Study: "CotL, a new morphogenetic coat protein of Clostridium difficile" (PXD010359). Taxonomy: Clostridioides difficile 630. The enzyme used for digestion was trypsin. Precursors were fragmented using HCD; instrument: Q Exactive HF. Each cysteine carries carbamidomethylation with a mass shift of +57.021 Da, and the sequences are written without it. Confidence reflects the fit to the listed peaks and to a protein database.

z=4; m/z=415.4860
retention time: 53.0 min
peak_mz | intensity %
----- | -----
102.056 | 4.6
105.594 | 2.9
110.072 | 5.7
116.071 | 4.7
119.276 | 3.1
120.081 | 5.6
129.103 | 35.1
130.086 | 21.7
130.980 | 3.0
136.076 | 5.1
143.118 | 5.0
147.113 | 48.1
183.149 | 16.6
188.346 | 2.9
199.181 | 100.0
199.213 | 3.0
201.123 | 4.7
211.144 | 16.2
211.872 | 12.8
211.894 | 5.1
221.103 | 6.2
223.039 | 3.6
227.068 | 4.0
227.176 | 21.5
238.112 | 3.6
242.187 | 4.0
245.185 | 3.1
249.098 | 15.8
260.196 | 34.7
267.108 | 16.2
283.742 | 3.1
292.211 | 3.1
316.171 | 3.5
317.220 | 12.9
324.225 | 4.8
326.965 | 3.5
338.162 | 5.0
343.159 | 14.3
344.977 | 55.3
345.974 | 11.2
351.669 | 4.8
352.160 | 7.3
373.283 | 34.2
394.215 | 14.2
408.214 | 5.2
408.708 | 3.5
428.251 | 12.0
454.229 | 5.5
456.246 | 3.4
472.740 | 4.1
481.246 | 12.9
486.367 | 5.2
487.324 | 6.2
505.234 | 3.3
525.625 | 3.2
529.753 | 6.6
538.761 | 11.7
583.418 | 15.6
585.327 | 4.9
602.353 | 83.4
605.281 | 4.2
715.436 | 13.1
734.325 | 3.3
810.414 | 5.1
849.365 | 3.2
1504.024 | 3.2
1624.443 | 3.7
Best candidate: EHGGKNPLQDPLILK
Reliability: 99%
Modified residues: none
Chemical formula: C74H123N21O22
Error: -0.2 ppm
Matched intensity: 38%
Bonds covered: 7 of 14
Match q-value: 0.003
Protein: 3-mercaptopyruvate sulfurtransferase (sseA, Q18C56)
Location: 62-76
Taxon: Clostridioides difficile
Measured neutral mass: 1657.915 Da
Order not shown by the fragments: E1-H2, G3-Q9
Peak identities: 147.11 y1 | 129.10 y1-H2O | 260.20 y2 | 373.28 y3 | 130.09 y1-NH3 | 267.11 b2 | 249.10 b2-H2O | 583.42 y5 | 481.25 b9^2+ | 538.76 b10^2+ | 352.16 b7-NH3^2+ | 529.75 b10-H2O^2+ | 110.07 Imm-H | 454.23 internal-PLQD | 408.21 b8-H2O^2+ | 486.37 y4 | 351.67 b7-H2O^2+ | 102.06 a1 | 605.28 b6-H2O | 472.74 b9-NH3^2+ | 242.19 y2-H2O | 408.71 b8-NH3^2+ | 292.21 y5^2+